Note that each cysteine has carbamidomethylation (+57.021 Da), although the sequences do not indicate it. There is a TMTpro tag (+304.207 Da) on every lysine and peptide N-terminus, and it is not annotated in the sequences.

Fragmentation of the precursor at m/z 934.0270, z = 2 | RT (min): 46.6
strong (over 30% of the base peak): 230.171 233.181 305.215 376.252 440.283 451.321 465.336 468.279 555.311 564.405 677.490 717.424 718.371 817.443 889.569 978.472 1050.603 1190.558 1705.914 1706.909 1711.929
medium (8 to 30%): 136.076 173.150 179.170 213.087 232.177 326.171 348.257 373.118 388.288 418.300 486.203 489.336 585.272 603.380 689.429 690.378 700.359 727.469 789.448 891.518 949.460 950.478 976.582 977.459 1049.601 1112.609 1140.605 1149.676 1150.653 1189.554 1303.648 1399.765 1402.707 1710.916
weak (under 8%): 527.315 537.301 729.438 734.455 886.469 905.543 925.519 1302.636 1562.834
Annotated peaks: 136.08: immonium Y; 305.22: intact tag; 348.26: a1; 376.25: b1; 451.32: y1; 489.34: b2; 564.41: y2; 603.38: b3; 689.43: a4; 717.42: b4; 727.47: y3; 925.52: prec-NH3++; 1112.61: a7; 1140.61: b7; 1150.65: y6
Peptide matches:
#1 ALNNPYYYLK [90%]
Mods: only the fixed ones
Monoisotopic mass: 1866.0537 Da
Error: -7.6 ppm
Matched intensity: 27%
Cleavages seen: 7 of 9
Protein: Origin recognition complex subunit 3 (ORC3, Q9UBD5)
Protein positions: 602-611
Species: Homo sapiens
Observed mass: 1866.039 Da

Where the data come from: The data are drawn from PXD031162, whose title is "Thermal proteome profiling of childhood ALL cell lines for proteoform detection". Organism(s): Homo sapiens. Recorded for this sample: material: cells; health: childhood B cell precursor acute lymphoblastic leukemia; extract: soluble protein after heat treatment; fraction: 56. Enzyme: trypsin. The measurements used Q Exactive HF as the mass spectrometer and HCD for fragmentation.